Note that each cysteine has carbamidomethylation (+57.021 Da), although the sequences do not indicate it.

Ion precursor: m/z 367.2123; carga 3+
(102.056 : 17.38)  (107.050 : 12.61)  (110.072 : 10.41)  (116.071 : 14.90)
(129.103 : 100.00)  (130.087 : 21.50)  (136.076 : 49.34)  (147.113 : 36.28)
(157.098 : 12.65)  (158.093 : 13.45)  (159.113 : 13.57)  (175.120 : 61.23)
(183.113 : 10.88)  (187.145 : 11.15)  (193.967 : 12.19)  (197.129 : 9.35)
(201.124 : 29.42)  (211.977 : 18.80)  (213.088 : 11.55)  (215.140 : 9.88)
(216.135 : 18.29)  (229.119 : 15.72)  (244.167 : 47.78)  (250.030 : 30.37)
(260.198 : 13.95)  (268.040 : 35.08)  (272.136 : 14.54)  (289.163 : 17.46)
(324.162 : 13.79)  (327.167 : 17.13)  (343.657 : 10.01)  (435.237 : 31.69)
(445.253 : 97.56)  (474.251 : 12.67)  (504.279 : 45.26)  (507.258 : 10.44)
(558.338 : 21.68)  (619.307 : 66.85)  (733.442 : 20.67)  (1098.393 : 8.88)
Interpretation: SKPTQIGVNR [99%]
Calculated monoisotopic mass: 1098.6146 Da
Precursor mass error: +0.5 ppm
Explained intensity: 27%
Backbone bonds with an ion: 6 of 9
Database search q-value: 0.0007
Observed mass: 1098.615 Da
Labelled peaks: 157.098 = b3²⁺ | 158.093 = y1-NH3 | 175.120 = y1 | 216.135 = b2 | 272.136 = y2-NH3 | 289.163 = y2 | 327.167 = PTQ internal | 445.253 = y4 | 558.338 = y5

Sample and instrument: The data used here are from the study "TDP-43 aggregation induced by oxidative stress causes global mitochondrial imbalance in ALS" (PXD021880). Sample source (organism): Mus musculus. Proteins were subjected to digestion with trypsin. Data were collected on Q Exactive HF. Fragment peaks have been charge-reduced to 1+ wherever their charge could be determined.